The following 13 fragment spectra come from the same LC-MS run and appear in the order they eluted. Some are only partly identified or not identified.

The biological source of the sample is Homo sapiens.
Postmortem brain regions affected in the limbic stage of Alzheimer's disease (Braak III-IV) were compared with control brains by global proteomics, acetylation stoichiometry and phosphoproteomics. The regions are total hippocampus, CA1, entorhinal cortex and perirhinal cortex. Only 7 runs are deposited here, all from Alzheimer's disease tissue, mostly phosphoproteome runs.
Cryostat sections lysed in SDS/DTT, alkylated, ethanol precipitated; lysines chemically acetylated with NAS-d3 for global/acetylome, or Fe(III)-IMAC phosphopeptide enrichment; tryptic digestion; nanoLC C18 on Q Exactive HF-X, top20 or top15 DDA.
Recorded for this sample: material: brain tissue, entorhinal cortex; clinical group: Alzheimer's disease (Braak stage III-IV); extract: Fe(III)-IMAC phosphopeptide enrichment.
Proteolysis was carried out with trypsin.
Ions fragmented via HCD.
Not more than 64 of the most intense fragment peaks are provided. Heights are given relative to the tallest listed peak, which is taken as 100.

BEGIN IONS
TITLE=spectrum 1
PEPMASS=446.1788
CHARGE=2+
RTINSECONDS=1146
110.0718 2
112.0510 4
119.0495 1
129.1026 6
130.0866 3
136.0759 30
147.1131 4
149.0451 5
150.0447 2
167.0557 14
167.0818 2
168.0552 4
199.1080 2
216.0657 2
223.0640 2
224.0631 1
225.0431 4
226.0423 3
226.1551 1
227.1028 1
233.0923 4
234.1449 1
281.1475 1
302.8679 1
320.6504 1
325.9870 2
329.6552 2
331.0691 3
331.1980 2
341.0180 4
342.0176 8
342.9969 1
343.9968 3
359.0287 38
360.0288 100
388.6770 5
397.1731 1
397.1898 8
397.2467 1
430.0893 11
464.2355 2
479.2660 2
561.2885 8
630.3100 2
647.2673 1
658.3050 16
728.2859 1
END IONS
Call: YS[+79.9663]PSTEK
Posterior probability: 0.98
Formula: C35H55N8O17P | Theoretical neutral mass: 890.3423 Da | Intensity explained: 23% | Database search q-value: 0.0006 | Measured neutral mass: 890.343 Da
Explained peaks:
- 147.11: y1
- 464.24: y4
- 561.29: y5
- 281.15: y5++
- 728.29: y6
- 331.07: b2
- 129.10: y1-H2O
- 130.09: y1-NH3
- 630.31: y6-H3PO4
- 233.09: b2-H3PO4
- 647.27: b6-H3PO4
- 397.19: p-H3PO4++
- 136.08: imm(Y)

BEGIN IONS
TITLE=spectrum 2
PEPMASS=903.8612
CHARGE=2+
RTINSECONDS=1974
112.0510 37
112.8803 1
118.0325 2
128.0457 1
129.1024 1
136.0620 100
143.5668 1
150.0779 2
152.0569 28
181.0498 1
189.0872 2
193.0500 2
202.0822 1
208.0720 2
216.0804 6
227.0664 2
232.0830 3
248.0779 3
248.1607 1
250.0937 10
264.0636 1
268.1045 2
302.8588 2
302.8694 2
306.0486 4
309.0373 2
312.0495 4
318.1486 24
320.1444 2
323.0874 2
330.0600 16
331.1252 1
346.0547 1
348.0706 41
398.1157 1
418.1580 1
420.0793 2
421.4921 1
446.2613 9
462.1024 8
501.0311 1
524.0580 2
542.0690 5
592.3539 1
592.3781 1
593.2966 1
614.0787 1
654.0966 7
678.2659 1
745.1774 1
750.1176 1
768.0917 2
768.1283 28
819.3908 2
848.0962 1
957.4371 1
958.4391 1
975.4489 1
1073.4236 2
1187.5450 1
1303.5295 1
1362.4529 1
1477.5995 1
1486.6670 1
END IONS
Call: SENSSTQSS[+79.9663]PEM[+15.9949]PTTK
Posterior probability: 0.60
Other contenders: SENSSTQS[+79.9663]SPEM[+15.9949]PTTK (prob. 0.30)
Measured neutral mass: 1805.708 Da
Explained peaks, assuming the first:
- 248.16: y2
- 446.26: y4
- 593.30: y5
- 819.39: y7
- 1073.42: y9
- 331.13: b3
- 418.16: b4
- 129.10: y1-H2O
- 975.45: y9-H3PO4
- 189.09: a2

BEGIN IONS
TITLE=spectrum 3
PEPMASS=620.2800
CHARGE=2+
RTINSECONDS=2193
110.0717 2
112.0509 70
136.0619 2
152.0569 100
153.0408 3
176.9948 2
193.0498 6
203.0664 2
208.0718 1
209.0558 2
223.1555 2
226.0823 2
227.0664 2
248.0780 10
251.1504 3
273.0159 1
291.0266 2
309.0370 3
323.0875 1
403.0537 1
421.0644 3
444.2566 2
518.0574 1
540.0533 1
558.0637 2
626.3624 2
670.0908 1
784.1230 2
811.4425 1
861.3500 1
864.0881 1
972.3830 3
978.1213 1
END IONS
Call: HLQAVDY[+79.9663]ASR
Posterior probability: 0.45
Other contenders: HLQAVDYAS[+79.9663]R (prob. 0.15)
Measured neutral mass: 1238.545 Da
Explained peaks, assuming the first:
- 861.35: y7
- 251.15: b2
- 972.38: y8-NH3
- 223.16: a2
- 110.07: imm(H)

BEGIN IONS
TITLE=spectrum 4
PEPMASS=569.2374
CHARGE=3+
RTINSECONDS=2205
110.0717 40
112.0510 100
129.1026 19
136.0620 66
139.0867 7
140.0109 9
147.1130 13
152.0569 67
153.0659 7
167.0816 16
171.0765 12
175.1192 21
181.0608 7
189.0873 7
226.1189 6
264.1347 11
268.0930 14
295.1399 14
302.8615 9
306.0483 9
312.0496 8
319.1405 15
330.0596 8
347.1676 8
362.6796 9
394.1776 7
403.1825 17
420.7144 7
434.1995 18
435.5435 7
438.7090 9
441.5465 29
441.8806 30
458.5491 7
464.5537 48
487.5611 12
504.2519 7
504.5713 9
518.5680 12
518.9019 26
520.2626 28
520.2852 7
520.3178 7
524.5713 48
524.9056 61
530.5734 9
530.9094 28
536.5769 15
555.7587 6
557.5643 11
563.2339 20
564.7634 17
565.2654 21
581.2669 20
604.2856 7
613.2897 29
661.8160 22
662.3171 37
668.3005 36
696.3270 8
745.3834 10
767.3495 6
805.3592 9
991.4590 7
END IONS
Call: ESS[+79.9663]PPHSVHSFSGDR
Posterior probability: 0.95
Formula: C68H101N22O28P | Theoretical neutral mass: 1704.6893 Da | Intensity explained: 32% | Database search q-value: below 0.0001 | Measured neutral mass: 1704.690 Da
Explained peaks:
- 175.12: y1
- 347.17: y3
- 434.20: y4
- 581.27: y5
- 668.30: y6
- 805.36: y7
- 403.18: y7++
- 991.46: y9
- 564.76: y10++
- 613.29: y11++
- 661.82: y12++
- 441.55: y12+++
- 394.18: y7-H2O++
- 555.76: y10-H2O++
- 604.29: y11-H2O++
- 696.33: y13-H3PO4++
- 189.09: a2
- 536.58: p-H3PO4+++
- 563.23: p-H2O+++
- 110.07: imm(H)
- 441.88: y12+++ M+1
- 565.27: y10++ M+1

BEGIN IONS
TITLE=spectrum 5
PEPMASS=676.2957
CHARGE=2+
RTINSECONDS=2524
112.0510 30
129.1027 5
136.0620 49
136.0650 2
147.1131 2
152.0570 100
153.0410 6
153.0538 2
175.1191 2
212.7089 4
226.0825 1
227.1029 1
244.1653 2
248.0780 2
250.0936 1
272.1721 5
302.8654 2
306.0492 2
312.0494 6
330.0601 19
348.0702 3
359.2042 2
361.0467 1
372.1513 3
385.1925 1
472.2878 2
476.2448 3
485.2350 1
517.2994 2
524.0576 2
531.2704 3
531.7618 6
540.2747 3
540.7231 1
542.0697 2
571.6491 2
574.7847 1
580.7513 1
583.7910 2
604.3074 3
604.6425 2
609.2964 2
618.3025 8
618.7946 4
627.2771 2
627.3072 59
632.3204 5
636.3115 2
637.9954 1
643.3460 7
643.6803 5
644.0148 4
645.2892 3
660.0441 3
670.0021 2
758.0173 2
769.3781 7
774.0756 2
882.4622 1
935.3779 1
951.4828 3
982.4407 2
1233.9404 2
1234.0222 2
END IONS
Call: SSQS[+79.9663]LHC[+57.0215]LSPR
Posterior probability: 0.99
Formula: C51H87N18O21PS | Theoretical neutral mass: 1350.5752 Da | Intensity explained: 25% | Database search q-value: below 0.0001 | Measured neutral mass: 1350.577 Da
Explained peaks:
- 175.12: y1
- 272.17: y2
- 359.20: y3
- 472.29: y4
- 632.32: y5
- 769.38: y6
- 385.19: y6++
- 882.46: y7
- 951.48: y8-H3PO4
- 476.24: y8-H3PO4++
- 540.27: y9-H3PO4++
- 580.75: y9-NH3++
- 583.79: y10-H3PO4++
- 372.15: b4-H3PO4
- 485.24: b5-H3PO4
- 982.44: b9-H3PO4
- 627.31: p-H3PO4++

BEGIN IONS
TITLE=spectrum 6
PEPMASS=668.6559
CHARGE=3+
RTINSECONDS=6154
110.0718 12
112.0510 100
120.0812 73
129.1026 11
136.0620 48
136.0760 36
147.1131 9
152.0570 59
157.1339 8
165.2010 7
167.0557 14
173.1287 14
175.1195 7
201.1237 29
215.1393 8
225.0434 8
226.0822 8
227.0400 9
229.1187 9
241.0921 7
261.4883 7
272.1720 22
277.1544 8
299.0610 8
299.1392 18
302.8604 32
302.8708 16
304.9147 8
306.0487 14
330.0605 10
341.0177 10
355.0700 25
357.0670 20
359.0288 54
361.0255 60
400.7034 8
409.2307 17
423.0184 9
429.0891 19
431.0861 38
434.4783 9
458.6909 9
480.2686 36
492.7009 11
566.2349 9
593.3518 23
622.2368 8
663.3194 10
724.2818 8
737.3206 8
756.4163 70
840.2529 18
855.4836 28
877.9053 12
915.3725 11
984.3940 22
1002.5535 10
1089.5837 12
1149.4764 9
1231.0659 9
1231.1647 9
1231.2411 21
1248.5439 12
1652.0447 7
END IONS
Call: RQS[+79.9663]STQFSFVYLAHPR
Posterior probability: 0.50
Other contenders: RQSS[+79.9663]TQFSFVYLAHPR (prob. 0.30); RQSST[+79.9663]QFSFVYLAHPR (prob. 0.15)
Measured neutral mass: 2002.946 Da
Explained peaks, assuming the first:
- 175.12: y1
- 272.17: y2
- 409.23: y3
- 480.27: y4
- 593.35: y5
- 756.42: y6
- 855.48: y7
- 1002.55: y8
- 1089.58: y9
- 915.37: b7
- 1149.48: b9
- 1248.54: b10
- 622.24: b5-H2O
- 984.39: b8-H2O
- 492.70: b8-H2O++
- 566.23: b9-H2O++
- 110.07: imm(H)
- 120.08: imm(F)
- 136.08: imm(Y)

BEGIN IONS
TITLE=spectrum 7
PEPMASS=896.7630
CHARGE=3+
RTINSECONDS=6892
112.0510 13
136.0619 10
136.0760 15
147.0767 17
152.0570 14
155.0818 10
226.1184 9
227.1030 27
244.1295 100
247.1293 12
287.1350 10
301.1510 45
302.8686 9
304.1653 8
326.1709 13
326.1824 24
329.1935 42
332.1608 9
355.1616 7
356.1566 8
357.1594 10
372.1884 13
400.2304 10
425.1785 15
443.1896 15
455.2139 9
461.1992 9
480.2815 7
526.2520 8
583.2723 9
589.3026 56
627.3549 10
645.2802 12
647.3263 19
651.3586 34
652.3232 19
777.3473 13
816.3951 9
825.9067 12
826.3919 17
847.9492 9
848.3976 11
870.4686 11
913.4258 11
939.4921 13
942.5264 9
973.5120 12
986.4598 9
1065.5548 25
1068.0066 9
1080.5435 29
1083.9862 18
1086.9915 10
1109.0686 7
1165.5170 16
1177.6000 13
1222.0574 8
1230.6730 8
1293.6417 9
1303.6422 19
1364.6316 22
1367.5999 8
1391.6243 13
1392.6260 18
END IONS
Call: AGGTSSPSPVVFTVGS[+79.9663]PPSGSTPPQGPR
Posterior probability: 0.90
Formula: C113H179N32O42P | Theoretical neutral mass: 2687.2592 Da | Intensity explained: 34% | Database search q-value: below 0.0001 | Measured neutral mass: 2687.267 Da
Explained peaks:
- 329.19: y3
- 651.36: y6
- 326.18: y6++
- 1080.54: y11
- 1177.60: y12
- 589.30: y12++
- 287.14: b4
- 461.20: b6
- 645.28: b8
- 1303.64: y14-H3PO4
- 652.32: y14-H3PO4++
- 973.51: y20-H3PO4++
- 1065.55: y22-H3PO4++
- 1109.07: y23-H3PO4++
- 356.16: b5-H2O
- 443.19: b6-H2O
- 480.28: PSPVV internal
- 627.35: PSPVVF internal

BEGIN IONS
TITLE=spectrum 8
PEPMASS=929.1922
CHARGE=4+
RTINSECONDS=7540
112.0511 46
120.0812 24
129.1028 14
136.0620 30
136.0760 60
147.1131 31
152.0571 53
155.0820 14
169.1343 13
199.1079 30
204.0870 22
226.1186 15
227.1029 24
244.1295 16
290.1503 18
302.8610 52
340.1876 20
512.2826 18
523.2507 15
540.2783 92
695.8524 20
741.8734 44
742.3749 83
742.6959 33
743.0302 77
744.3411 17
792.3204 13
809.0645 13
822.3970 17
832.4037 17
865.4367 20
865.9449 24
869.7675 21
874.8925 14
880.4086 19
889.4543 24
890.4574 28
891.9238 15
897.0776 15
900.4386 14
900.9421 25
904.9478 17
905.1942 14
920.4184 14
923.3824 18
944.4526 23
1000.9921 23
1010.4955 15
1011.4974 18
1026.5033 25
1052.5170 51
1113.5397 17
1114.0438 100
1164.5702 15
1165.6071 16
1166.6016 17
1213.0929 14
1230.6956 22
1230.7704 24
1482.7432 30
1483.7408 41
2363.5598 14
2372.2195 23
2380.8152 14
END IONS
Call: APSANVPQSSAIS[+79.9663]PTPEISSETPGYIYSSNFHAVK
Posterior probability: 0.70
Other contenders: APSANVPQSSAISPT[+79.9663]PEISSETPGYIYSSNFHAVK (prob. 0.15)
Measured neutral mass: 3712.740 Da
Explained peaks, assuming the first:
- 147.11: y1
- 889.45: y8
- 1052.52: y9
- 1165.61: y10
- 1482.74: y13
- 741.87: y13++
- 900.44: y16++
- 1113.54: y20++
- 742.70: y20+++
- 540.28: b6
- 1010.50: b11
- 129.10: y1-H2O
- 891.92: y16-NH3++
- 523.25: b6-NH3
- 512.28: a6
- 340.19: PEI internal
- 120.08: imm(F)
- 136.08: imm(Y)
- 743.03: y20+++ M+1
- 900.94: y16++ M+1
- 1011.50: b11 M+1
- 1166.60: y10 M+1
- 1483.74: y13 M+1

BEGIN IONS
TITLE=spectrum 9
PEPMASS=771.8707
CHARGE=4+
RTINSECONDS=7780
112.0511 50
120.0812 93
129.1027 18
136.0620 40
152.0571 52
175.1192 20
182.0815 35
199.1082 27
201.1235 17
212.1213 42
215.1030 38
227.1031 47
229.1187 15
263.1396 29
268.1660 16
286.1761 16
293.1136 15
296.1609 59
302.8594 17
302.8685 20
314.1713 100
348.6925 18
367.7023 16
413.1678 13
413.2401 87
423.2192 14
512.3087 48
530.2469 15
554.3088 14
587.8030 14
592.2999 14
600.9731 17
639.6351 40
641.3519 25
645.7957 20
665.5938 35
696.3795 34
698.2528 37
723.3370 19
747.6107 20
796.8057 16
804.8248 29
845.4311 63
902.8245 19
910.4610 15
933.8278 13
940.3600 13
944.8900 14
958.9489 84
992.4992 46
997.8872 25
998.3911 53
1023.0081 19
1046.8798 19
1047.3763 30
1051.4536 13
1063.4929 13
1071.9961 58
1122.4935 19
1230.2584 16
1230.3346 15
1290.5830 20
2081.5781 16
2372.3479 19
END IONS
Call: [+42.0106]-ATVVVEATEPEPSGSIANPAASTS[+79.9663]PSLSHR
Posterior probability: 0.40
Other contenders: [+42.0106]-ATVVVEATEPEPSGSIANPAAS[+79.9663]TSPSLSHR (prob. 0.40); [+42.0106]-ATVVVEATEPEPSGSIANPAAST[+79.9663]SPSLSHR (prob. 0.10)
Measured neutral mass: 3083.454 Da
Explained peaks, assuming the first:
- 175.12: y1
- 696.38: y6
- 348.69: y6++
- 1051.45: y9
- 1122.49: y10
- 1290.58: y12
- 645.80: y12++
- 958.95: y19++
- 639.64: y19+++
- 1072.00: y21++
- 215.10: b2
- 314.17: b3
- 413.24: b4
- 512.31: b5
- 641.35: b6
- 1023.01: y21-H3PO4++
- 296.16: b3-H2O
- 286.18: a3

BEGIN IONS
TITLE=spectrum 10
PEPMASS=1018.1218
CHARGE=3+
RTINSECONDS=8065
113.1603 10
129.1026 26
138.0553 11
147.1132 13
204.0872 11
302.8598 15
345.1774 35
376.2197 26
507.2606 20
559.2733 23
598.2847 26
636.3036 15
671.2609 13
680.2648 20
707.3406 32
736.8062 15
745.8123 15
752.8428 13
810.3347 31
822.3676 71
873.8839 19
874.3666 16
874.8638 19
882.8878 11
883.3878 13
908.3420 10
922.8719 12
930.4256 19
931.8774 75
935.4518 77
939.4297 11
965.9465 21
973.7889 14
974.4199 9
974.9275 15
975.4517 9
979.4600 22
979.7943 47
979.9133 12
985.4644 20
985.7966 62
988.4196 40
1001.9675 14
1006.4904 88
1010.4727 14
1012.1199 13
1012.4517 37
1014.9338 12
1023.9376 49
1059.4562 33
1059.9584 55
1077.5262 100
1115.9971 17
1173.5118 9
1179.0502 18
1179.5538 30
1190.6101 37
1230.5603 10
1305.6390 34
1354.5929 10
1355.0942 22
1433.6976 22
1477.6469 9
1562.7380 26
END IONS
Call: KSEPSS[+79.9663]PDHGSSTIEQDLAALDAEMTQK
Posterior probability: 0.75
Other contenders: KSEPS[+79.9663]SPDHGSSTIEQDLAALDAEMTQK (prob. 0.25)
Measured neutral mass: 3051.344 Da
Explained peaks, assuming the first:
- 147.11: y1
- 376.22: y3
- 507.26: y4
- 636.30: y5
- 707.34: y6
- 822.37: y7
- 935.45: y8
- 1006.49: y9
- 1077.53: y10
- 1190.61: y11
- 1305.64: y12
- 1433.70: y13
- 1562.74: y14
- 1179.05: y22++
- 1354.59: y25++
- 345.18: b3
- 908.34: b8
- 745.81: b14++
- 810.33: b15++
- 874.37: b16++
- 931.88: b17++
- 988.42: b18++
- 1023.94: b19++
- 1059.46: b20++
- 1116.00: b21++
- 1173.51: b22++
- 129.10: y1-H2O
- 598.28: b6-H3PO4
- 680.26: b13-H2O++
- 736.81: b14-H2O++
- 882.89: b17-H3PO4++
- 922.87: b17-H2O++
- 939.43: b18-H3PO4++
- 979.91: b18-NH3++
- 1014.93: b19-H2O++
- 1010.47: b20-H3PO4++
- 985.46: p-H3PO4+++
- 1012.12: p-H2O+++
- 1012.45: p-NH3+++
- 874.86: b16++ M+1
- 883.39: b17-H3PO4++ M+1
- 985.80: p-H3PO4+++ M+1
- 1059.96: b20++ M+1
- 1179.55: y22++ M+1
- 1355.09: y25++ M+1

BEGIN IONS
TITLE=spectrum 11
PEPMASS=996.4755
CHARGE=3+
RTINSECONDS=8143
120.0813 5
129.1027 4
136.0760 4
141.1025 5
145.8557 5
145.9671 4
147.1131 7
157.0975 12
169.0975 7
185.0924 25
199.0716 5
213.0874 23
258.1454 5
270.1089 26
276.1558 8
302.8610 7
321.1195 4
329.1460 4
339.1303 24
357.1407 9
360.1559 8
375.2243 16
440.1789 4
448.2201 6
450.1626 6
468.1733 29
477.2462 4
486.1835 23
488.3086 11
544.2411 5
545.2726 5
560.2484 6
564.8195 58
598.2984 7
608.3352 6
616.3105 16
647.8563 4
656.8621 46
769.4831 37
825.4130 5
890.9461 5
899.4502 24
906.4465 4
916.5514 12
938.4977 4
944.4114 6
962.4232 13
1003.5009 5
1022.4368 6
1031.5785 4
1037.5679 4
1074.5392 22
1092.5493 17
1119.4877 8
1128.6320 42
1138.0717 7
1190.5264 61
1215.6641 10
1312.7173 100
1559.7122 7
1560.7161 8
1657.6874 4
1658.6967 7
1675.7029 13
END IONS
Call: APPPPSS[+79.9663]PPPGGAPDGSEPSPDFPALLVEK
Posterior probability: 0.70
Other contenders: APPPPS[+79.9663]SPPPGGAPDGSEPSPDFPALLVEK (prob. 0.20)
Measured neutral mass: 2986.405 Da
Explained peaks, assuming the first:
- 147.11: y1
- 276.16: y2
- 375.22: y3
- 488.31: y4
- 769.48: y7
- 916.55: y8
- 1031.58: y9
- 1128.63: y10
- 564.82: y10++
- 1215.66: y11
- 608.34: y11++
- 1312.72: y12
- 656.86: y12++
- 899.45: y17++
- 169.10: b2
- 1119.49: b12
- 1190.53: b13
- 1675.70: b18
- 129.10: y1-H2O
- 258.15: y2-H2O
- 647.86: y12-H2O++
- 616.31: b7-H3PO4
- 1092.55: b13-H3PO4
- 1657.69: b18-H2O
- 141.10: a2
- 157.10: PS-CO internal
- 185.09: PS internal
- 213.09: PD internal
- 270.11: PDG internal
- 357.14: PDGS internal
- 360.16: PDF internal
- 477.25: PPPGGA internal
- 486.18: PDGSE internal
- 544.24: PSPDF internal
- 120.08: imm(F)
- 1658.70: b18-H2O M+1

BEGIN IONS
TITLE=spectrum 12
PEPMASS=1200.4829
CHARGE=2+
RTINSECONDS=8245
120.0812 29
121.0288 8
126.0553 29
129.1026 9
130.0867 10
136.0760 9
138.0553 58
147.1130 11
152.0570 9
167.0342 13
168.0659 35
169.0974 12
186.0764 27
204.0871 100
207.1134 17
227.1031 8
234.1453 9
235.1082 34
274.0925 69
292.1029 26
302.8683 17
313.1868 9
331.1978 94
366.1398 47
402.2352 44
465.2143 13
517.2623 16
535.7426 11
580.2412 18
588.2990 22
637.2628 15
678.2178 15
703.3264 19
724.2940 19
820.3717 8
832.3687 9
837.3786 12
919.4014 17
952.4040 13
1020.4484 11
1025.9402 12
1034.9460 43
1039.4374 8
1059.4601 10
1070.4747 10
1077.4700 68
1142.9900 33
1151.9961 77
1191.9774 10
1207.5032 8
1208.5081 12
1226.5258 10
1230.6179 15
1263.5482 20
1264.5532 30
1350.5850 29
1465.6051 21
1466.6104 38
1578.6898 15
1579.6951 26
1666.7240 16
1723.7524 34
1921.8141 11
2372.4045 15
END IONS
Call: SFFT[+79.9663]DGSLDSWGTSEDADAPSK
Posterior probability: 0.85
Other contenders: SFFTDGS[+79.9663]LDSWGTSEDADAPSK (prob. 0.05); S[+79.9663]FFTDGSLDSWGTSEDADAPSK (prob. 0.05)
Formula: C100H143N24O43P | Theoretical neutral mass: 2398.9478 Da | Intensity explained: 47% | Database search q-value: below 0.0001 | Measured neutral mass: 2398.951 Da
Explained peaks, assuming the first:
- 147.11: y1
- 234.15: y2
- 331.20: y3
- 402.24: y4
- 517.26: y5
- 588.30: y6
- 703.33: y7
- 832.37: y8
- 919.40: y9
- 1020.45: y10
- 1077.47: y11
- 1263.55: y12
- 1350.59: y13
- 1465.61: y14
- 1578.69: y15
- 235.11: b2
- 678.22: b5
- 129.10: y1-H2O
- 130.09: y1-NH3
- 313.19: y3-H2O
- 1059.46: y11-H2O
- 465.21: b4-H3PO4
- 580.24: b5-H3PO4
- 637.26: b6-H3PO4
- 724.29: b7-H3PO4
- 837.38: b8-H3PO4
- 952.40: b9-H3PO4
- 1039.44: b10-H3PO4
- 207.11: a2
- 1191.98: p-NH3++
- 169.10: AP internal
- 120.08: imm(F)
- 1264.55: y12 M+1
- 1579.70: y15 M+1

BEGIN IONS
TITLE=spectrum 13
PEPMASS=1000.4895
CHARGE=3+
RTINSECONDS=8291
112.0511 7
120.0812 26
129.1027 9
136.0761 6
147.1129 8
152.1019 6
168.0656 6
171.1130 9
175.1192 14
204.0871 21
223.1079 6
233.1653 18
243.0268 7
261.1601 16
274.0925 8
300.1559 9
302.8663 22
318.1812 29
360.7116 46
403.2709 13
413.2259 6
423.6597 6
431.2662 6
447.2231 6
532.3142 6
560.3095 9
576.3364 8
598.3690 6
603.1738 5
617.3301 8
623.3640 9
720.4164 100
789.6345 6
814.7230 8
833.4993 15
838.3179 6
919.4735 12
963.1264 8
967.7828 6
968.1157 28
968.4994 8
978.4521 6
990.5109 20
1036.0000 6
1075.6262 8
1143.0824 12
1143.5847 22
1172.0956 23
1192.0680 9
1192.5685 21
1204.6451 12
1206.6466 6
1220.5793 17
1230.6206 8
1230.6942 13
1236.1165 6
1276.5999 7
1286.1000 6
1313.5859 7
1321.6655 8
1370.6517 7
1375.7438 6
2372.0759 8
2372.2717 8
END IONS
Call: LFGLEGPGSASSAGGGLS[+79.9663]PSDELLPPLTHR
Posterior probability: 0.60
Other contenders: LFGLEGPGSASSAGGGLSPS[+79.9663]DELLPPLTHR (prob. 0.15); LFGLEGPGSASS[+79.9663]AGGGLSPSDELLPPLTHR (prob. 0.05)
Measured neutral mass: 2998.447 Da
Explained peaks, assuming the first:
- 175.12: y1
- 413.23: y3
- 623.36: y5
- 720.42: y6
- 360.71: y6++
- 833.50: y7
- 1075.63: y9
- 1036.00: y20++
- 1192.07: y24++
- 1220.58: y25++
- 261.16: b2
- 318.18: b3
- 431.27: b4
- 560.31: b5
- 617.33: b6
- 1143.08: y24-H3PO4++
- 1236.12: y26-H3PO4++
- 1276.60: y26-NH3++
- 233.17: a2
- 403.27: a4
- 532.31: a5
- 171.11: GL internal
- 300.16: GLE internal
- 447.22: FGLE internal
- 120.08: imm(F)
- 1143.58: y24-H3PO4++ M+1
- 1192.57: y24++ M+1